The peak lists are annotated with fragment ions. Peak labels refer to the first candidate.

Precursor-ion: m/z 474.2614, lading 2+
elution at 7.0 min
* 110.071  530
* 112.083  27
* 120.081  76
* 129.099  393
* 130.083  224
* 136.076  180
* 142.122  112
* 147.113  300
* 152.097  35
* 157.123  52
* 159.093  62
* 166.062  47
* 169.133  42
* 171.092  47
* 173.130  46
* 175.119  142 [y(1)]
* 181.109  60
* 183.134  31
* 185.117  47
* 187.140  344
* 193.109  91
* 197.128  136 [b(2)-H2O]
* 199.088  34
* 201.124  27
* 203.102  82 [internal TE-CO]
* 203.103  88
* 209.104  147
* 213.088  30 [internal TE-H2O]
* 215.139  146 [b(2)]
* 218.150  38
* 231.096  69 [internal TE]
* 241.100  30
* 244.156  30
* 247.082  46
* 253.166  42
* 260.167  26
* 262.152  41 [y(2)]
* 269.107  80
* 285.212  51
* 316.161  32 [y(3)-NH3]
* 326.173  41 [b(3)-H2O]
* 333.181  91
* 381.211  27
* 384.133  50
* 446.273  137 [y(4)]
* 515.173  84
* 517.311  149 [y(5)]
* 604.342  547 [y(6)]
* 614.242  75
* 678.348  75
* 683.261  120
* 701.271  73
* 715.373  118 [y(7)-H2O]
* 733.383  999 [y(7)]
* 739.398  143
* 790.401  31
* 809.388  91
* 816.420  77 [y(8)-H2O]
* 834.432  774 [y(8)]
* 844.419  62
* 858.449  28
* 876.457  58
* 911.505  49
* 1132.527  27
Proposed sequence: ITESALASR (99%)
Molecular formula: C39H70N12O15
Precursor error: -0.1 ppm
Share of listed intensity explained: 44%
Bonds covered: 7 of 8
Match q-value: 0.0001

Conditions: For digestion, trypsin was used.